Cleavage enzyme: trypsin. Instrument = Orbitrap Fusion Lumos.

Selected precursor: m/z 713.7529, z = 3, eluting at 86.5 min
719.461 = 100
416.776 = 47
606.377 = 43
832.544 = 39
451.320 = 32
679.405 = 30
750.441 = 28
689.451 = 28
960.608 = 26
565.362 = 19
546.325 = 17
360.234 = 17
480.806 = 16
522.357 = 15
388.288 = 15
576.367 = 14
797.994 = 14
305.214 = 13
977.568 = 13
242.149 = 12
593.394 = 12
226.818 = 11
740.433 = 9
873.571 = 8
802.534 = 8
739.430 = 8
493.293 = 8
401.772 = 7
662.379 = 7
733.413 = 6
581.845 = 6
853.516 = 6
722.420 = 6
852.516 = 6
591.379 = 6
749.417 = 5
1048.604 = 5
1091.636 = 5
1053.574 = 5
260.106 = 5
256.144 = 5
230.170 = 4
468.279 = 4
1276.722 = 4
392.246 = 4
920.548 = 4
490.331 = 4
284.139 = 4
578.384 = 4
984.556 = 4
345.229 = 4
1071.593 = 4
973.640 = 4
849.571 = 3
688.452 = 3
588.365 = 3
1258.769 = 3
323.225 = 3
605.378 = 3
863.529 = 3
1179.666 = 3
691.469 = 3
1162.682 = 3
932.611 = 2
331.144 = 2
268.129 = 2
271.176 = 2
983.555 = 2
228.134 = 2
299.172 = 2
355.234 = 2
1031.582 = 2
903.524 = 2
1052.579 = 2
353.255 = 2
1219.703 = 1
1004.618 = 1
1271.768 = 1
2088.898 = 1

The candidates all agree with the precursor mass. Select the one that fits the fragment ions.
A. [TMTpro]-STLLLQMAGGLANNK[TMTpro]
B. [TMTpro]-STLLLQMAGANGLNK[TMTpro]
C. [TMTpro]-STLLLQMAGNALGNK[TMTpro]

Select A ([TMTpro]-STLLLQMAGGLANNK[TMTpro]).

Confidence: 99%
What each peak is: {"y1": 451.320, "y2": 565.362, "y3": 679.405, "y4": 750.441, "y5": 863.529, "y6": 920.548, "y7": 977.568, "y8": 1048.604, "b1": 392.246, "b2": 493.293, "b3": 606.377, "b4": 719.461, "b5": 832.544, "b6": 960.608, "b7": 1091.636, "b8": 1162.682, "b9": 1219.703, "b10": 1276.722, "y3-NH3": 662.379, "y4-NH3": 733.413, "y6-NH3": 903.524, "y8-NH3": 1031.582, "b3-H2O": 588.365, "a3": 578.384, "a4": 691.469, "a6": 932.611, "internal GGL": 228.134, "internal LQ": 242.149, "internal QM": 260.106, "internal LAN": 299.172, "internal QMA": 331.144, "internal LLQ": 355.234, "cleaved tag": 305.214}
Probably mixed in: [TMTpro]-SIALLAMTGK[TMTpro]PTSPLGLAAK[TMTpro] (4+), giving y2 522.357, b3 576.367, y3 593.394, b4 689.451, b5 802.534, b6 873.571, y7 973.640, b7 1004.618, y10 1258.769